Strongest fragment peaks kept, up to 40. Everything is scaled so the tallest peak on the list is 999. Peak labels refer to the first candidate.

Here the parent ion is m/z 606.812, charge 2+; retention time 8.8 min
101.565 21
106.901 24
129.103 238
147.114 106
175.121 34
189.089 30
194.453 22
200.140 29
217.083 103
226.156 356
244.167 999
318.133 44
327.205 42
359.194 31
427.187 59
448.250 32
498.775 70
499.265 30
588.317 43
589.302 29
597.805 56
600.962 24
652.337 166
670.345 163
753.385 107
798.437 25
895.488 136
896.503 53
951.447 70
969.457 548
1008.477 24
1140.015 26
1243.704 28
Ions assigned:
ion	m/z
y1-H2O	129.103
y1	147.114
a2	189.089
b2	217.083
y2-H2O	226.156
y2	244.167
b3	318.133
internal-TPK	327.205
y3	359.194
internal-PVDD	427.187
y8++	448.250
y9++	498.775
prec-H2O++	597.805
y6-H2O	652.337
y6	670.345
y7	798.437
y8	895.488
b9-H2O	951.447
b9	969.457
Rank 1: TDTPKPVDDPK [secure, 99%]
PTMs: none
Calculated monoisotopic mass: 1211.6034 Da
Intensity explained: 87%
From protein: Sec-independent protein translocase protein TatC (tatC, A0A4P6HNJ1)
Stretches of unproven order: T1-D2, P6-D8

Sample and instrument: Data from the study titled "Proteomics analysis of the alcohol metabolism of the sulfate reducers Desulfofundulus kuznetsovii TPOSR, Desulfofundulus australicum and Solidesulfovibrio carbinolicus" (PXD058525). Sample details: material: cells; genotype: wild type; treatment: electron donor: methanol; dose: 20 mM; medium: sulfate basal medium with cobalt and vitamin B12; time: mid-exponential phase. Protease used: trypsin. Spectra were recorded on Orbitrap Exploris 480 using HCD fragmentation.